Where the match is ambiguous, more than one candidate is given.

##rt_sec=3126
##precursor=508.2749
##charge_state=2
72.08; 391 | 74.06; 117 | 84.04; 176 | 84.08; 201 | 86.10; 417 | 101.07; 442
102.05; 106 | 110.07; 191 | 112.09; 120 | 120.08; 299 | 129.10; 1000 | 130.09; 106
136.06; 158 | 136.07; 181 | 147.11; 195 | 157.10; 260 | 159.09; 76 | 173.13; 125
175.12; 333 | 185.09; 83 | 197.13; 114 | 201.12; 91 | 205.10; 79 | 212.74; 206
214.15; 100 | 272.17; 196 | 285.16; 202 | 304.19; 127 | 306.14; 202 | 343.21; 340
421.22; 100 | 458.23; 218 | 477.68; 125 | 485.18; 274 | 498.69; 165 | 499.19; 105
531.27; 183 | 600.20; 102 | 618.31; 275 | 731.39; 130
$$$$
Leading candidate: GVQISPTGEK, confident, 99%
Mass error: +0.7 ppm
Bond coverage: 5 of 9
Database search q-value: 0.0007
Observed mass: 1014.535 Da
Residues whose order the peaks leave open: G1-V2, P6-E9
Assignments: 147.11 y1; 531.27 y5; 618.31 y6; 731.39 y7; 157.10 b2; 285.16 b3; 130.09 y1-17; 421.22 y8-18^2; 129.10 a2; 72.08 V immonium; 74.06 T immonium; 84.04 E-18 immonium; 84.08 K-17 immonium; 86.10 L/I immonium; 101.07 Q immonium; 102.05 E immonium

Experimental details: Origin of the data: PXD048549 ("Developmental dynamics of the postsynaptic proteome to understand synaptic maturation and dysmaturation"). Species listed for the study: Callithrix jacchus and Mus musculus. Peptides were generated by digestion with trypsin. Instrument used: Q Exactive HF-X. Fragmentation used: HCD.